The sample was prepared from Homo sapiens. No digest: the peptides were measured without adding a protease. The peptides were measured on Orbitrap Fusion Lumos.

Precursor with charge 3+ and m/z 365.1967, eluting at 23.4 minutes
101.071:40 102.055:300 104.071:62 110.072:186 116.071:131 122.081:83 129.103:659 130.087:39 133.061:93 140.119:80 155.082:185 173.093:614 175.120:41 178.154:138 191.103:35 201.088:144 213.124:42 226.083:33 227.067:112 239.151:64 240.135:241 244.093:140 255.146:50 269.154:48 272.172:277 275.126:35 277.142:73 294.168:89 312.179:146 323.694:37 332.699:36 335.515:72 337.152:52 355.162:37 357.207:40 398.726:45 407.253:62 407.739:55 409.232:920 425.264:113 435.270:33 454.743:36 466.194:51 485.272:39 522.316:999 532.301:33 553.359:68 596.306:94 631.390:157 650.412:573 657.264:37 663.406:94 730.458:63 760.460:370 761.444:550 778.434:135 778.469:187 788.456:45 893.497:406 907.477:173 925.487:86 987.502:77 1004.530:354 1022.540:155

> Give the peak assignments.
116.071 y1 +P | 272.172 y2 +R | 409.232 y3 +H | 522.316 y4 +I | 650.412 y5 +K | 778.469 y6 +Q | 893.497 y7 +D | 1022.540 y8 +E | 201.088 b2 +AE | 255.146 y2-NH3 | 761.444 y6-NH3 | 1004.530 y8-H2O | 173.093 a2 | 244.093 int DQ | 294.168 int HR | 407.253 int IHR | 485.272 int DQKI | 101.071 imm(Q) | 102.055 imm(E) | 110.072 imm(H)

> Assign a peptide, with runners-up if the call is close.
AEDQKIHRP
Reliability: confident, 99%

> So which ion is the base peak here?
m/z 522.316 is due to y4, that is, the last 4 residues (IHRP), charge 1+.

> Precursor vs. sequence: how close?
The m/z calculates to 365.1965, so the error is +0.6 ppm.